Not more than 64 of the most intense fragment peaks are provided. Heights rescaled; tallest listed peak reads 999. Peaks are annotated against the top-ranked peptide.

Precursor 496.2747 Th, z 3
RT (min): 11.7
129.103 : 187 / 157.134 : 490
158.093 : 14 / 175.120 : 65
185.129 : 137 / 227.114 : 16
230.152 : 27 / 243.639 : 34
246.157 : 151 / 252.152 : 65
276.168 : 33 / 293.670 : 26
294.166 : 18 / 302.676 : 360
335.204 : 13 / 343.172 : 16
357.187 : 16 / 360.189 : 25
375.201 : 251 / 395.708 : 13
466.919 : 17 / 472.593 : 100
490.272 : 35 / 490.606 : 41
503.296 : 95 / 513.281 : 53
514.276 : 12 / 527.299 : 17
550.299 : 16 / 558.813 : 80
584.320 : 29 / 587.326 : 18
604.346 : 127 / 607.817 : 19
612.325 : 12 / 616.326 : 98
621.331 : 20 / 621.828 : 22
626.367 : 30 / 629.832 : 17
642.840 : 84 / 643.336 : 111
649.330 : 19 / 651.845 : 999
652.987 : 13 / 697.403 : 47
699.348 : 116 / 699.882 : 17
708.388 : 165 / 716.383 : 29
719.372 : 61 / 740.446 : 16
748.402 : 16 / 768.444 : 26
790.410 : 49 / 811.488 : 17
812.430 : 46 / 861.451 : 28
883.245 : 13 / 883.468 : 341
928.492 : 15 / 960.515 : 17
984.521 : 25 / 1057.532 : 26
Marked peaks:
ion	m/z
a2	157.134
y1-17	158.093
y1	175.120
b2	185.129
TK internal	230.152
y4-17^2+	243.639
y2	246.157
y4^2+	252.152
y5-18^2+	293.670
y5-17^2+	294.166
y5^2+	302.676
ADR internal	343.172
y3-18	357.187
y6^2+	360.189
y3	375.201
y7^2+	395.708
y13^3+	472.593
parent-18^3+	490.272
parent-18^3+ isotope	490.606
y4	503.296
b5	527.299
y10-17^2+	550.299
y10^2+	558.813
y5	604.346
y11-17^2+	607.817
b12-18^2+	612.325
y11^2+	616.326
b12^2+	621.331
b12^2+ isotope	621.828
b6	626.367
y12-18^2+	642.840
y12-17^2+	643.336
y12^2+	651.845
b7	697.403
y13^2+	708.388
y6	719.372
a8	740.446
b8	768.444
y7	790.410
y8	861.451
b9	883.468
y9	960.515
b10	984.521
Candidate: ALADRVAADTKEAR
P(correct): 0.99
Next best: nothing close
PTMs: none
Molecular formula: C61H107N21O22
Matched intensity: 86%
Bonds covered: 13 of 13
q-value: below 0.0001
Source protein: Disulfide bond formation protein DsbA (C3Y92_11115, A0A4P6HKT8)
Residues whose order the peaks leave open: none

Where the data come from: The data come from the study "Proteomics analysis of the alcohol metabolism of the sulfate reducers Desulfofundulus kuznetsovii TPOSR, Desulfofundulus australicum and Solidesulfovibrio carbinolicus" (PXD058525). The sample: material: cells; genotype: wild type; treatment: electron donor: ethanol; dose: 20 mM; medium: sulfate basal medium with cobalt and vitamin B12; time: mid-exponential phase. Proteolysis: trypsin. Mass spectrometer: Orbitrap Exploris 480. Fragmentation method: HCD.